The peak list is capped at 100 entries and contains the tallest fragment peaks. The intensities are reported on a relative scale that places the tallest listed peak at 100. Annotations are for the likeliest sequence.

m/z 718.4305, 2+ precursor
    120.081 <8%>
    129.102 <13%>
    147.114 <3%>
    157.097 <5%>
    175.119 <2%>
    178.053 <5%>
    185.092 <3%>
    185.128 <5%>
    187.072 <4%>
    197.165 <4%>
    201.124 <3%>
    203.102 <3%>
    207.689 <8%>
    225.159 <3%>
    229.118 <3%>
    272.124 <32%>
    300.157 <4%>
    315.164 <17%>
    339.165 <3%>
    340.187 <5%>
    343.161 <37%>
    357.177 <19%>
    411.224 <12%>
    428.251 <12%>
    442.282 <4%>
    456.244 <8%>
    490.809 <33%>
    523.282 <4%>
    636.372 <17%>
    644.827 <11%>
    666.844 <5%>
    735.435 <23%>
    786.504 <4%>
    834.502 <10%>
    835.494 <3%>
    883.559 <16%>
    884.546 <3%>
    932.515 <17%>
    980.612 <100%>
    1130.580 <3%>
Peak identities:
- 147.114: y1
- 786.504: y8
- 883.559: y9
- 442.282: y9 2+
- 980.612: y10
- 490.809: y10 2+
- 157.097: b2
- 272.124: b3
- 343.161: b4
- 456.244: b5
- 129.102: a2
- 315.164: a4
- 428.251: a5
- 185.128: int. AL
- 187.072: int. DA
- 300.157: int. DAL
- 339.165: int. PPGS
- 523.282: int. PPGSAL
Likeliest peptide: GVDALPPGSALLVVK
Estimated probability: 0.99
Formula: C66H114N16O19 | Theoretical neutral mass: 1434.8446 Da | Precursor mass error: +1.3 ppm | Cleavages seen: 7 of 14 | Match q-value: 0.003 | Organism: Amycolatopsis mediterranei | Observed mass: 1434.846 Da | Cleavage: one end was not made by the enzyme | Order taken from the database: G1-V2, G8-V14

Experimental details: Organism of origin: Amycolatopsis mediterranei S699. The sample: material: cells. Cleavage enzyme: trypsin. Instrument used: Q Exactive.